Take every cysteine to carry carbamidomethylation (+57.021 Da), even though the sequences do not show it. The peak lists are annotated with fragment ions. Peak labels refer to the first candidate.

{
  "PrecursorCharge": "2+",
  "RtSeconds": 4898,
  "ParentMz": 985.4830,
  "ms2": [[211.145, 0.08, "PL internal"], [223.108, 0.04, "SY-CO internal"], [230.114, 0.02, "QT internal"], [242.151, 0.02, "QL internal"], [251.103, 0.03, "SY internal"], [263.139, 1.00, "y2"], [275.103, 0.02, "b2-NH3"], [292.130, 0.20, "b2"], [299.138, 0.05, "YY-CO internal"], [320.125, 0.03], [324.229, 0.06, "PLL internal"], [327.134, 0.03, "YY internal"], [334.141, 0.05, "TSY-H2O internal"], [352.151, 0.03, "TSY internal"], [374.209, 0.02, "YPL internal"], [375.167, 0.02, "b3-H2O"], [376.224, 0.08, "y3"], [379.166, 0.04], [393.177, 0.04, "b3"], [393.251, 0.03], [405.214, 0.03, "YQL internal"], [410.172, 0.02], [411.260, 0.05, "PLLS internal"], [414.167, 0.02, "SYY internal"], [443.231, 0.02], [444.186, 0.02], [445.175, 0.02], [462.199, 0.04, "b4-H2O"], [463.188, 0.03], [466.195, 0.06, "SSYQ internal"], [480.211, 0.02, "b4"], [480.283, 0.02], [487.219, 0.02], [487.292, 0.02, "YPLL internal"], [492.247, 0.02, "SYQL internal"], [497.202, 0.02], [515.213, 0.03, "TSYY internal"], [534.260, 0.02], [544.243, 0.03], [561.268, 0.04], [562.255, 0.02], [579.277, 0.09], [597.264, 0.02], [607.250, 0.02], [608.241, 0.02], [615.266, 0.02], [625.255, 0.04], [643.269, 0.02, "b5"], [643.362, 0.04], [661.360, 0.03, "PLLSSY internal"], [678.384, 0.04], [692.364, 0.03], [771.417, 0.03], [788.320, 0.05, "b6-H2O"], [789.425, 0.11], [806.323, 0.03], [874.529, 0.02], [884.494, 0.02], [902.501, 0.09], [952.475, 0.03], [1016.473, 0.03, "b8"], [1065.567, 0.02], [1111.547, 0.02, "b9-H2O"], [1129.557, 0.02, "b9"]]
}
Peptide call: YQTSYYPLLSSYQLPF
Conf.: secure, 99%
Chemical formula: C96H132N18O27; Error: +0.3 ppm; Bonds covered: 8 of 15; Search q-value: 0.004; Observed mass: 1968.951 Da; Peptide ends: one end was not made by the enzyme; Stretches of unproven order: Y1-Q2, Y6-L8, S10-Q13, P15-F16

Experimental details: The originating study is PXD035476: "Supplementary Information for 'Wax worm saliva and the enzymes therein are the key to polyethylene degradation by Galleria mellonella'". The sample was taken from Galleria mellonella. Saliva diluted in Tris-Cl/NaCl/DTT/glycerol buffer; tryptic peptides separated on Easy-nLC 1000 with PepMap C18 (15 cm), 60 min gradient; Q Exactive HF, data-dependent top-15 HCD, positive mode; Sequest/Proteome Discoverer search. Sample conditions: material: saliva; time: larva; medium: beeswax. The protein sample was treated with trypsin for digestion. The experiment used Q Exactive HF as its mass spectrometer.